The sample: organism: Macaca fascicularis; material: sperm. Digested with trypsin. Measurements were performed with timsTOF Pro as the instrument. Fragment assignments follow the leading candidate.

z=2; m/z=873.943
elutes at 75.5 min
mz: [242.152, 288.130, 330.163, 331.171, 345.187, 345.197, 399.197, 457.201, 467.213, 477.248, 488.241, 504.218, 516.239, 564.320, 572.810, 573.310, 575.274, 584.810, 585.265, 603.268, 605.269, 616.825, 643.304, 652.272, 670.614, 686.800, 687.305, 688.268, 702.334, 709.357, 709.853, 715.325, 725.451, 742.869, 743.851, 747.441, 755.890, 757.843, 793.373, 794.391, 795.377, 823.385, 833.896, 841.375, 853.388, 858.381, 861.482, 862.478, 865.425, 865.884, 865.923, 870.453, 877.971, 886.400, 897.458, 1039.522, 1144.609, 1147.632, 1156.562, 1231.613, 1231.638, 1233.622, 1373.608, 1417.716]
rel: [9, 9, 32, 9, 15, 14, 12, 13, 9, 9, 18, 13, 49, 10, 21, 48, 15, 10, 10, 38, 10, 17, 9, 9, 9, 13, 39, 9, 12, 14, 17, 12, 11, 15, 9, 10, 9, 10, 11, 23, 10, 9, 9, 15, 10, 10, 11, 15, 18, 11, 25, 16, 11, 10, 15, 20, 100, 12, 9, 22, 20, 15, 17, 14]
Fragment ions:
330.16,b3
516.24,b4
572.81,y9++
575.27,a5
585.27,b5-H2O
603.27,b5
709.36,y11++
709.85,y11++ isotope
747.44,y6
861.48,y7
865.43,prec-NH3++
865.92,prec-NH3++ isotope
886.40,b7
1144.61,y9
1231.64,y10
1417.72,y11
Candidate: SLEWSPWNC[Carbamidomethyl]ILLTK (prob. 0.90)
Modifications: carbamidomethylation on C9
Calculated mass: 1745.8811 Da
Explained intensity: 38%
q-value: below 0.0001
Precursor neutral mass: 1745.871 Da
Residues the ladder does not order: S1-E3, P6-W7, C9-K14